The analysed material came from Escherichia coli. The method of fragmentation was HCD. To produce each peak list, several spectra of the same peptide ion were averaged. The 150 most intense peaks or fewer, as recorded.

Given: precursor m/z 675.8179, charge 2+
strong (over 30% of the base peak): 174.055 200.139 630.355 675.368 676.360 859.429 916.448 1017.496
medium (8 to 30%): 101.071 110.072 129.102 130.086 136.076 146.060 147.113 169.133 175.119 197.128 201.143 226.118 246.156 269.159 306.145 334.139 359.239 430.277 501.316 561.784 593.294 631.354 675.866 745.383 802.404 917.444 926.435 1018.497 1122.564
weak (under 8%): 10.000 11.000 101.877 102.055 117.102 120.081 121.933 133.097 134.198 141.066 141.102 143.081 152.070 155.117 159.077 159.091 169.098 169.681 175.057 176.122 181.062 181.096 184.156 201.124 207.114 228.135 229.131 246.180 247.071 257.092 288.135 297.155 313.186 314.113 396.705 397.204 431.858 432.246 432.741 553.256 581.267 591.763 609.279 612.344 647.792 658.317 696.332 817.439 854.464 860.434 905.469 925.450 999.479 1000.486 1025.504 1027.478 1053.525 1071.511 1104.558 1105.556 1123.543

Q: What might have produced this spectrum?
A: VW(triox)TGGGDEAALAR
P(correct): 0.99

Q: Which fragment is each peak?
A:
175.119,y1+ +R
246.156,y2+ +A
359.239,y3+ +L
430.277,y4+ +A
501.316,y5+ +A
630.355,y6+ +E
745.383,y7+ +D
802.404,y8+ +G
859.429,y9+ +G
916.448,y10+ +G
1017.496,y11+ +T
334.139,b2+ +VW(triox)
229.131,y2-NH3+
612.344,y6-H2O+
999.479,y11-H2O+
306.145,a2+
141.066,int. TG-H2O
143.081,int. AA
159.077,int. TG
102.055,imm(E)
159.091,imm(W)
176.122,y1+ isotope
631.354,y6+ isotope
860.434,y9+ isotope
917.444,y10+ isotope
1000.486,y11-H2O+ isotope
1018.497,y11+ isotope

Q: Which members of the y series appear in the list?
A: y1, y2, y3, y4, y5, y6, y7, y8, y9, y10 and y11.

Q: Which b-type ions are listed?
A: b2.

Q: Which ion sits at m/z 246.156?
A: The peak at m/z 246.156 is assigned to y2+, which represents the last 2 residues (AR), charge 1+.